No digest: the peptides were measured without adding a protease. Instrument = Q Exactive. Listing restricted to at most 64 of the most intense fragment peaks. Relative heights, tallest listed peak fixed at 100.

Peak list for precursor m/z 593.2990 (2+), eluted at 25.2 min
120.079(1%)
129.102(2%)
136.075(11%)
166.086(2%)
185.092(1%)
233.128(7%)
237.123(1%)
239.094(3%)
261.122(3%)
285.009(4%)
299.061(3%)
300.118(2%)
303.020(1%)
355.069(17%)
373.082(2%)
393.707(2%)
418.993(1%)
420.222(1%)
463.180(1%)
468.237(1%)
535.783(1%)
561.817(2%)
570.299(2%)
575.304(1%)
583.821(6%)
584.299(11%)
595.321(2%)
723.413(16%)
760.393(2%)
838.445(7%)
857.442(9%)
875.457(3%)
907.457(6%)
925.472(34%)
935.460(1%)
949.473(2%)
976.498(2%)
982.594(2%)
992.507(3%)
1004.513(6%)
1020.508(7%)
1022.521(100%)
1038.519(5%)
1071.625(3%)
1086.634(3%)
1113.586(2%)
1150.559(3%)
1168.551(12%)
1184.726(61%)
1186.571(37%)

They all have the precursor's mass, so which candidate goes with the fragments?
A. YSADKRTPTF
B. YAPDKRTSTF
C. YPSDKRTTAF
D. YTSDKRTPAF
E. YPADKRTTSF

Option C: YPSDKRTTAF. Matches among the b and y ions: 3 for A, 3 for B, 11 for C, 5 for D and 5 for E.

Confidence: 99%
Fragment annotation: 1022.521 -> y9 | 925.472 -> y8 | 723.413 -> y6 | 136.075 -> Y immonium | 1020.508 -> b9 | 233.128 -> a2 | 838.445 -> y7 | 907.457 -> y8-H2O | 1004.513 -> y9-H2O | 261.122 -> b2 | 166.086 -> y1 | 595.321 -> y5 | 949.473 -> b8 | 300.118 -> internal PSD | 463.180 -> b4 | 120.079 -> F immonium | 237.123 -> y2 | 185.092 -> internal PS